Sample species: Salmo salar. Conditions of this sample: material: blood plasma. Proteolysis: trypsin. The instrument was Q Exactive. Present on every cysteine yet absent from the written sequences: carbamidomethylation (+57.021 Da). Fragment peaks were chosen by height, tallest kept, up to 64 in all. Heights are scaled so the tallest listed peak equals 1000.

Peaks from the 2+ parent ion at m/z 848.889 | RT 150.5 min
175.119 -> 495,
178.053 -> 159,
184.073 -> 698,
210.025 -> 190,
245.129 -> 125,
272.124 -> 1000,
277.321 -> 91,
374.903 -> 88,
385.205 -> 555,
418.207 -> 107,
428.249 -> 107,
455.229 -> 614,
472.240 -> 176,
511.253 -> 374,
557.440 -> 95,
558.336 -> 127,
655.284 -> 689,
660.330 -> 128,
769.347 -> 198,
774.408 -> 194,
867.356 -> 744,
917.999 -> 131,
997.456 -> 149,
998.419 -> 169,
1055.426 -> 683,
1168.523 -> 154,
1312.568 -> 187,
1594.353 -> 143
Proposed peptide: (carb)-DILSGIGMPDMFSDR [90%]
Modified residues: carbamylation on the N-terminus
Chemical formula: C71H113N19O25S2
Explained intensity: 61%
Cleavages seen: 9 of 14
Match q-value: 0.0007
Source protein: Thyroxine-binding globulin (LOC106585699, A0A1S3PJY5)
Neutral mass: 1695.763 Da
Assigned peaks:
| m/z | ion |
|---|---|
| 175.119 | y1 |
| 272.124 | b2 |
| 385.205 | b3 |
| 472.240 | b4 |
| 511.253 | b5-H2O |
| 655.284 | y5 |
| 867.356 | y7 |
| 998.419 | y8 |
| 1055.426 | y9 |
| 1168.523 | y10 |
| 1312.568 | y12 |